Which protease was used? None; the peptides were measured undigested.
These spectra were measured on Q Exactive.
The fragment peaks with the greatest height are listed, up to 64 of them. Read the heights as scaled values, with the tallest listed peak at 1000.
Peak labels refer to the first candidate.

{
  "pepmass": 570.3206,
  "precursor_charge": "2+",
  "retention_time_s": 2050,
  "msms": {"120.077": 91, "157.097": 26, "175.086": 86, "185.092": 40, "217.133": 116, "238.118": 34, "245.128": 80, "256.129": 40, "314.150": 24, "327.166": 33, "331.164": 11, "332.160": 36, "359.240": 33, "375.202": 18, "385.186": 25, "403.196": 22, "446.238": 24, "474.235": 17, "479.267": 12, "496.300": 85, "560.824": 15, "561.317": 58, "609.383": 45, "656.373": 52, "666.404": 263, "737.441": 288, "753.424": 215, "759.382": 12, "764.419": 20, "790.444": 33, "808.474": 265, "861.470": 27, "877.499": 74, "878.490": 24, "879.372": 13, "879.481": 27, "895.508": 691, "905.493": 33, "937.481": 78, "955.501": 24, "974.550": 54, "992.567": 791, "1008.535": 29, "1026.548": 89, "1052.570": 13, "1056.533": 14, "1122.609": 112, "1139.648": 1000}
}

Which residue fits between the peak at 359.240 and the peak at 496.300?
The observed gap, 137.060, agrees with the residue mass of histidine (H), 137.059.

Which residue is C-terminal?
Leucine or isoleucine (L/I).

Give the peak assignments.
int. PS-CO 157.097
int. PS 185.092
a2 217.133
int. PSA-H2O 238.118
b2 245.128
int. PSA 256.129
b3-H2O 314.150
int. PSAA 327.166
b3 332.160
y3 359.240
a4 375.202
b4-H2O 385.186
b4 403.196
a5 446.238
b5 474.235
y4-NH3 479.267
y4 496.300
p-H2O 2+ 561.317
y5 609.383
y6 666.404
y7 737.441
y8 808.474
y9-H2O 877.499
y9-NH3 878.490
y9 895.508
y10-H2O 974.550
y10 992.567
b10 1008.535

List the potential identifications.
* FPSAAGLHRAL	very high

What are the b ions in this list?
b2, b3, b4, b5 and b10.

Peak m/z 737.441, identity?
m/z 737.441 is y7: the last 7 residues (AGLHRAL), charge 1+.

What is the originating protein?
E3 ISG15--protein ligase HERC5 (HERC5, Q9UII4), residues 36 to 46.

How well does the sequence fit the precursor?
The m/z should be 570.3196 in theory, so the error is +1.7 ppm.